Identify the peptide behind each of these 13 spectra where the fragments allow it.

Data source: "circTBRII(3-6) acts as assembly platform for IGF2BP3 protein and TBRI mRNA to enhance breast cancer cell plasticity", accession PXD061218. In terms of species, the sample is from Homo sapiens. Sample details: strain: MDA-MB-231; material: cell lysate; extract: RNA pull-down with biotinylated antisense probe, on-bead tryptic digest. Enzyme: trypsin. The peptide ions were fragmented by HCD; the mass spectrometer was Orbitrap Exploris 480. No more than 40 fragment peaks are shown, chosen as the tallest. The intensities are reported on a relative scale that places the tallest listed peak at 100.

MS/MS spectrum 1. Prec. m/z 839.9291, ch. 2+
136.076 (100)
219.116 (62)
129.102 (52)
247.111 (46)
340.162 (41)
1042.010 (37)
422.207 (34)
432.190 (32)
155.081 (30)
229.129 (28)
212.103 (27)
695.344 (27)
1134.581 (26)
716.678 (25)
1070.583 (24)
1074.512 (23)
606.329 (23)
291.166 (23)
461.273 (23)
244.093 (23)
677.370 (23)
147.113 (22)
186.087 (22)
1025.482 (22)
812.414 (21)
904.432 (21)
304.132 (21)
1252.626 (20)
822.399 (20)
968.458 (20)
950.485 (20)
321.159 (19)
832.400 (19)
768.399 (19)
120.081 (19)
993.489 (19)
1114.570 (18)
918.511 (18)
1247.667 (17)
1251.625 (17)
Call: M[Oxidation]VGQLSEGAIAAIM[Oxidation]QK (very high)
Mods: oxidation on M1 and oxidation on M14
Theoretical neutral mass: 1677.8430 Da
Matched intensity: 36%
Order not fixed by the main ion series: M1-V2, S6-E7, G8-I10, A12-I13, M14-Q15
Identified fragments: a2 219.116 | y1-H2O 129.102 | b2 247.111 | y3 422.207 | b4 432.190 | y11 1134.581 | y11-CH4SO 1070.583 | y5 606.329 | y6 677.370 | y1 147.113 | b3 304.132 | y9 918.511 | y12 1247.667

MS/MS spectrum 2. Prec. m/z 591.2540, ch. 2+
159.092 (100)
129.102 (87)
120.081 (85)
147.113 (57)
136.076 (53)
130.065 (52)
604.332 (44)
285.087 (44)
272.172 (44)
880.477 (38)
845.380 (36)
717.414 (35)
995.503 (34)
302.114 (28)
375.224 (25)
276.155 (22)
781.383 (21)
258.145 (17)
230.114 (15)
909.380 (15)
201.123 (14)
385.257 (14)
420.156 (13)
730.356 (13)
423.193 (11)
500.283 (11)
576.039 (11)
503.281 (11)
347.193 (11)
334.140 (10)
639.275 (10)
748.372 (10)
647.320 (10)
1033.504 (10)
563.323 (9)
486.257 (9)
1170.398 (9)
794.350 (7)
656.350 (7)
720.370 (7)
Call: [Acetyl]-MVDM[Oxidation]M[Oxidation]DLPR (high)
Mods: acetylation on the N-terminus, oxidation on M4 and oxidation on M5
Theoretical neutral mass: 1180.4927 Da
Matched intensity: 14%
Order not fixed by the main ion series: M1-V2, P8-R9
Identified fragments: y2 272.172 | y7-CH4SO 845.380 | y7 909.380 | y3 385.257 | y6-CH4SO 730.356 | y4 500.283 | y5 647.320 | y6 794.350

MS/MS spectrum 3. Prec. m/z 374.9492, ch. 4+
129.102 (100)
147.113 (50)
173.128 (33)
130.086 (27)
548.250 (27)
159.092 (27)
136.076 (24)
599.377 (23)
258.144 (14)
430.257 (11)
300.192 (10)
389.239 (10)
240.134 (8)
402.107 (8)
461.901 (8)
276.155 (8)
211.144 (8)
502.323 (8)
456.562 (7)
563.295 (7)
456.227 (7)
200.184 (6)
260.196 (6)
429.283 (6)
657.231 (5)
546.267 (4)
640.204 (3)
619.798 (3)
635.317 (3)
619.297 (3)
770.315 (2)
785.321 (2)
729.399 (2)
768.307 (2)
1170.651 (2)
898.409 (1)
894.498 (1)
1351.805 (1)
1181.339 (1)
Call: KFAEMYQPLLEK (high)
Mods: none
Theoretical neutral mass: 1495.7745 Da
Matched intensity: 58%
Order not fixed by the main ion series: K1-Q7
Identified fragments: y1-H2O 129.102 | y1 147.113 | y1-NH3 130.086 | Y immonium 136.076 | y5 599.377 | y2-H2O 258.144 | y5++ 300.192 | y3 389.239 | y2 276.155 | y4 502.323 | b9-NH3++ 546.267 | b7 898.409

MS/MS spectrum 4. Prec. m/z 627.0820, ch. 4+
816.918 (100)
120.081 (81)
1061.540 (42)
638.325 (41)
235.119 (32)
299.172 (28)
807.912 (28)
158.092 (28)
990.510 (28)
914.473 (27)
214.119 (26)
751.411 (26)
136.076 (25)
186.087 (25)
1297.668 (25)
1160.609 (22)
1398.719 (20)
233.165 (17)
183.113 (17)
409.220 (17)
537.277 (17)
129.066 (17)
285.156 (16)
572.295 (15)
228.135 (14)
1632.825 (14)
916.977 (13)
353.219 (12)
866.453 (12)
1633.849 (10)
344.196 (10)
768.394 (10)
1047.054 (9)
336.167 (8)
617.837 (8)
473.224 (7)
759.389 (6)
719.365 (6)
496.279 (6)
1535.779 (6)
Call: GAVNALFTVPHTHVFYLTQSFR (very high)
Mods: none
Theoretical neutral mass: 2504.2965 Da
Matched intensity: 91%
Order not fixed by the main ion series: G1-A2, N4-A5, S20-R22
Identified fragments: y13++ 816.918 | F immonium 120.081 | y8 1061.540 | y5 638.325 | int PH 235.119 | int NAL 299.172 | y13-H2O++ 807.912 | y1-NH3 158.092 | y16++ 990.510 | y7 914.473 | int VN 214.119 | y6 751.411 | Y immonium 136.076 | int NA 186.087 | y10 1297.668 | y9 1160.609 | y11 1398.719 | y3 409.220 | y4 537.277 | b2 129.066 | int AVN 285.156 | y9-NH3++ 572.295 | b3 228.135 | y13 1632.825 | y15++ 916.977 | y14++ 866.453 | y12++ 768.394 | y17++ 1047.054 | int PHT 336.167 | int PHTH 473.224 | y12-H2O++ 759.389 | int PHTHVF 719.365 | y12 1535.779

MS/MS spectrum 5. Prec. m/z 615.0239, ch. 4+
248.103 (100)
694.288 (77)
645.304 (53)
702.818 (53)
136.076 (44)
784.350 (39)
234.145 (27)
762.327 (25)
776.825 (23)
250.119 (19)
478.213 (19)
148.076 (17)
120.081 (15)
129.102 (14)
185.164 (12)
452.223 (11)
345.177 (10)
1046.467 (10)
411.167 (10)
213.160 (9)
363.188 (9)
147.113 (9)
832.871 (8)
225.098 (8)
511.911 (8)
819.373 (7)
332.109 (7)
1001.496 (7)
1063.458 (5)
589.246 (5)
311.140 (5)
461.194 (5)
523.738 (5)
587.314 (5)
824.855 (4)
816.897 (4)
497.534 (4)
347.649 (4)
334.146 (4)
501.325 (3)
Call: NYSHQVGNYHM[Oxidation]GFLVSEDESK (high)
Mods: oxidation on M11
Theoretical neutral mass: 2456.0703 Da
Matched intensity: 40%
Order not fixed by the main ion series: N1-Y9, H10-L14, S16-E17
Identified fragments: y6 694.288 | Y immonium 136.076 | y2 234.145 | a2 250.119 | y4 478.213 | F immonium 120.081 | y1-H2O 129.102 | int SHQV 452.223 | y3-H2O 345.177 | y3 363.188 | y1 147.113 | b14++ 832.871 | int SED 332.109 | b9 1063.458 | y5-H2O 589.246 | y6++ 347.649

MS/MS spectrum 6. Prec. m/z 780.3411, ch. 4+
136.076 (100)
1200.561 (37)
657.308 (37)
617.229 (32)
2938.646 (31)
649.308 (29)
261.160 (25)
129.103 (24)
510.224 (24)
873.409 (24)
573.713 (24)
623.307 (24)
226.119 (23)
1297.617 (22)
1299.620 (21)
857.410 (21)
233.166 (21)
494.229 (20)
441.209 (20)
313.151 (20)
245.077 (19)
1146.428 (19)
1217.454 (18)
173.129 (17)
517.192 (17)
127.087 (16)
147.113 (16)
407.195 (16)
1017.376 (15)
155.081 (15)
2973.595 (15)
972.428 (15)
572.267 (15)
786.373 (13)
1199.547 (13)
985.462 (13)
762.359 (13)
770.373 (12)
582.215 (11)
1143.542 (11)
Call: NSMHVDM[Oxidation]ADEAYSIGPAPSQQSYLSM[Oxidation]EK (very low); alternatively NSM[Oxidation]HVDMADEAYSIGPAPSQQSYLSM[Oxidation]EK (very low); alternatively NSM[Oxidation]HVDM[Oxidation]ADEAYSIGPAPSQQSYLSMEK (very low)
The peaks do not settle the modification site.
Identified fragments for the leading candidate: Y immonium 136.076 | y11++ 657.308 | y1-H2O 129.103 | y4 510.224 | y7 873.409 | b10++ 573.713 | y5 623.307 | int GPA 226.119 | int PSQQ 441.209 | int PSQ 313.151 | b10 1146.428 | b11 1217.454 | y1 147.113 | b9 1017.376 | y6 786.373 | y10-NH3 1199.547

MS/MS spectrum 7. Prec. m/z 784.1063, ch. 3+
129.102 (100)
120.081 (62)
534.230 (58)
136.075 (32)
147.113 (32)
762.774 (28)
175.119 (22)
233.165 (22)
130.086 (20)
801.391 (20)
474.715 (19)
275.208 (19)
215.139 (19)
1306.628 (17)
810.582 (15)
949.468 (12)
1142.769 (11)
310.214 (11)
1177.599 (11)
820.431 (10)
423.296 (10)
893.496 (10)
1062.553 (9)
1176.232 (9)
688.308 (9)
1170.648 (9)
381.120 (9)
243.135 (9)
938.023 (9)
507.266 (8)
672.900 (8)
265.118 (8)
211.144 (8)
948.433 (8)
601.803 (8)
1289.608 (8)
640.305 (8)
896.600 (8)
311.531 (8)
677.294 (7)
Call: RFDDPGLM[Oxidation]LM[Oxidation]GFKPLVLLKK (high)
Mods: oxidation on M8 and oxidation on M10
Theoretical neutral mass: 2349.2953 Da
Matched intensity: 59%
Order not fixed by the main ion series: R1-D4, P5-G6, L9-M10, G11-K13, P14-L18
Identified fragments: y1-H2O 129.102 | F immonium 120.081 | b4 534.230 | y1 147.113 | precursor-CH4SO+++ 762.774 | y1-NH3 130.086 | b7 801.391 | b8++ 474.715 | y2 275.208 | y7 810.582 | y10 1142.769 | int PLV 310.214 | int PLVL 423.296 | b6 688.308 | b8 948.433

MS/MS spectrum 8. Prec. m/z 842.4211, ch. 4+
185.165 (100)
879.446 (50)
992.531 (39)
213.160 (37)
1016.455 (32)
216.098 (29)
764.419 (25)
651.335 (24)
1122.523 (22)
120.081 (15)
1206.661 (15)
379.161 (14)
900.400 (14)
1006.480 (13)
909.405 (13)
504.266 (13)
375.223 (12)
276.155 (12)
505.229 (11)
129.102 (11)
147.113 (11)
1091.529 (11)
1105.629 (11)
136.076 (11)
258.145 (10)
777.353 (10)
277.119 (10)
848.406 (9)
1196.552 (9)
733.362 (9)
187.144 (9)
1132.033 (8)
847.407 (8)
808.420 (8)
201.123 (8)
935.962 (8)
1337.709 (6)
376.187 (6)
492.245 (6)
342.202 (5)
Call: VISQYLQSTHAPTHSDYTMTLLDLFEVEK (high)
Mods: none
Theoretical neutral mass: 3365.6490 Da
Matched intensity: 76%
Order not fixed by the main ion series: V1-I2, S3-T18, T20-L21
Identified fragments: a2 185.165 | y7 879.446 | y8 992.531 | b2 213.160 | int SQ 216.098 | y6 764.419 | y5 651.335 | b20-H2O++ 1122.523 | F immonium 120.081 | y10 1206.661 | int SQY 379.161 | b18-H2O++ 1006.480 | y4 504.266 | y3 375.223 | y2 276.155 | int DLFE 505.229 | y1-H2O 129.102 | y1 147.113 | Y immonium 136.076 | y2-H2O 258.145 | int FE 277.119 | int IS 201.123 | y11 1337.709 | int DLF 376.187 | int ISQY 492.245 | int LLD 342.202

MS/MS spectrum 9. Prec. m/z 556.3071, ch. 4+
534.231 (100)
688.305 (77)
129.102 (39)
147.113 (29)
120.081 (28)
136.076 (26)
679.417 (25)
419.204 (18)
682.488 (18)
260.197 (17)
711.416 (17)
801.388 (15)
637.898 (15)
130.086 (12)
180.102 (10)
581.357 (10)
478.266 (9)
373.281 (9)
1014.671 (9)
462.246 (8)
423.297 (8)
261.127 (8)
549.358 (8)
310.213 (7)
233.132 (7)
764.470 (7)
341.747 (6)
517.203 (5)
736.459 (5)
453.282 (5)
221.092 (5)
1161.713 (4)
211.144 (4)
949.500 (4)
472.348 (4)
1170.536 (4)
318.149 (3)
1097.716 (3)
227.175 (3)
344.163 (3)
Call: RFDDPGLM[Oxidation]LM[Oxidation]GFKPLVLLK (very high)
Mods: oxidation on M8 and oxidation on M10
Theoretical neutral mass: 2221.2003 Da
Matched intensity: 85%
Order not fixed by the main ion series: R1-D3, P5-G6, G11-K13, P14-L15
Identified fragments: b4 534.231 | b6 688.305 | y1-H2O 129.102 | y1 147.113 | F immonium 120.081 | y12-CH4SO++ 679.417 | b3 419.204 | y6 682.488 | y2 260.197 | y12++ 711.416 | b7 801.388 | y11++ 637.898 | y1-NH3 130.086 | y10++ 581.357 | y3 373.281 | y9 1014.671 | int PLVL 423.297 | int LM[Oxidation] 261.127 | y10-CH4SO++ 549.358 | int PLV 310.213 | int LM[Oxidation]-CO 233.132 | y6++ 341.747 | b4-NH3 517.203 | y10 1161.713 | int PL 211.144 | y4 472.348 | int GLM[Oxidation] 318.149 | int LL 227.175

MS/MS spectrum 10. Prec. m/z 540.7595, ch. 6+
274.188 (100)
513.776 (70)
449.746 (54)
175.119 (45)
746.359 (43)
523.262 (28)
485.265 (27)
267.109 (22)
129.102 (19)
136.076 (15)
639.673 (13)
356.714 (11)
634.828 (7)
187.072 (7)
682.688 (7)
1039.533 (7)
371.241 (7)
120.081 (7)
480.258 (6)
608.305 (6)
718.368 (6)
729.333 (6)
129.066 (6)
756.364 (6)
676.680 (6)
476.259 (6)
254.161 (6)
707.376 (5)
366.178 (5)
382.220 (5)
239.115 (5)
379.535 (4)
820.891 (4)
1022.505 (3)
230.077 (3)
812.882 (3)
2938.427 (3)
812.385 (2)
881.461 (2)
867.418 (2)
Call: RPQYSNPPVQGEVM[Oxidation]EGADNQGAGEQGRPVR (high)
Mods: oxidation on M14
Theoretical neutral mass: 3238.5174 Da
Matched intensity: 78%
Order not fixed by the main ion series: R1-P2, Y4-N6, P7-V9, Q10-M14, G16-D18, N19-Q20, G23-E24, Q25-R27
Identified fragments: y2 274.188 | y10++ 513.776 | y8++ 449.746 | y1 175.119 | b6 746.359 | y9++ 485.265 | Y immonium 136.076 | y6++ 356.714 | y12++ 634.828 | int GE 187.072 | b9 1039.533 | y3 371.241 | int PPVQGE 608.305 | a6 718.368 | b6-NH3 729.333 | int GA 129.066 | y15++ 756.364 | y9-H2O++ 476.259 | b2 254.161 | b3 382.220 | y16++ 820.891 | b9-NH3 1022.505 | int DN 230.077 | y16-NH3++ iso1 812.882 | y16-NH3++ 812.385 | y8-NH3 881.461

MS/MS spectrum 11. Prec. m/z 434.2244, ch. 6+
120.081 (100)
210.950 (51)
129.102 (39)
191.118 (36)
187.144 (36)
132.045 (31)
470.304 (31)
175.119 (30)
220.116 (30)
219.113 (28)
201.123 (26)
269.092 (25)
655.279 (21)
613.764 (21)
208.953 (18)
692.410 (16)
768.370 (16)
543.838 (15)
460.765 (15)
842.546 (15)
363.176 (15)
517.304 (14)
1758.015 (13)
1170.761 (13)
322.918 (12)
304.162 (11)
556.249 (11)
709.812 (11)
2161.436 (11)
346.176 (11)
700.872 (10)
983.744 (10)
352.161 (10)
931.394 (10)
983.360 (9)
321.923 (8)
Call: NTHATTHNAYDLEVIDIFKIER (high)
Mods: none
Theoretical neutral mass: 2599.3031 Da
Matched intensity: 29%
Order not fixed by the main ion series: N1-Y10, L12-V14, D16-I17, F18-I20
Identified fragments: F immonium 120.081 | y1 175.119 | b11++ 613.764 | y5 692.410 | y7++ 460.765 | y8++ 517.304 | y2 304.162 | b10++ 556.249 | b9-NH3 931.394

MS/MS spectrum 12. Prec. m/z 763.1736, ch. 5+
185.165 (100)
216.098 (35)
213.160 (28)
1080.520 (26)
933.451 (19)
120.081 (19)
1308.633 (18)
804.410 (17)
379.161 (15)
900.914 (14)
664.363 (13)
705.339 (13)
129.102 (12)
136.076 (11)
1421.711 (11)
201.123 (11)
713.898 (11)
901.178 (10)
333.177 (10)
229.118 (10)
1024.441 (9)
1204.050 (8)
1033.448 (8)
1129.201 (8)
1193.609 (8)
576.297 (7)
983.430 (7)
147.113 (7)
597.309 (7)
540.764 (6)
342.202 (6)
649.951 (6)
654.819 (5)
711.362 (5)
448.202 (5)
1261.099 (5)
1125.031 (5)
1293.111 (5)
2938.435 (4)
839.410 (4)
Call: VISQYLQSTHAPTHSDYTM[Oxidation]TLLDLFEVEKDGEK (high)
Mods: oxidation on M19
Theoretical neutral mass: 3810.8298 Da
Matched intensity: 79%
Order not fixed by the main ion series: V1-I2, S3-H14, S15-L21, G31-E32
Identified fragments: a2 185.165 | int SQ 216.098 | b2 213.160 | y9 1080.520 | y8 933.451 | F immonium 120.081 | y11 1308.633 | y7 804.410 | int SQY 379.161 | y6 705.339 | y1-H2O 129.102 | Y immonium 136.076 | y12 1421.711 | int IS 201.123 | y3 333.177 | int LD 229.118 | y10 1193.609 | y5 576.297 | y1 147.113 | y10++ 597.309 | y9++ 540.764 | int LLD 342.202 | y11++ 654.819 | y12++ 711.362 | y4 448.202 | y19++ 1125.031

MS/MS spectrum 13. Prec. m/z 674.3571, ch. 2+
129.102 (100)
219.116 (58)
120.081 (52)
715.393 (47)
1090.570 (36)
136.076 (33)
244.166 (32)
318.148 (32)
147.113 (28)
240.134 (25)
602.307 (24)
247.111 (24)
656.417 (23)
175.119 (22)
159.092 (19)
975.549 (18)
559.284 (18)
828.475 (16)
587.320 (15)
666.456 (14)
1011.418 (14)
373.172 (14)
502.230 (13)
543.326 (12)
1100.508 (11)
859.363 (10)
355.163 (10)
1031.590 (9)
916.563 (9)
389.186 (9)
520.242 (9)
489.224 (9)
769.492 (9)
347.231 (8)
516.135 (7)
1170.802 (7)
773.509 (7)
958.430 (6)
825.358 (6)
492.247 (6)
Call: VADSKTLLESER (high)
Mods: none
Theoretical neutral mass: 1346.7042 Da
Matched intensity: 21%
Order not fixed by the main ion series: V1-S4, K5-T6, E9-E11
Identified fragments: b7 715.393 | b6 602.307 | y1 175.119 | y8 975.549 | b8 828.475 | b4 373.172 | y4-H2O 502.230 | b4-H2O 355.163 | y4 520.242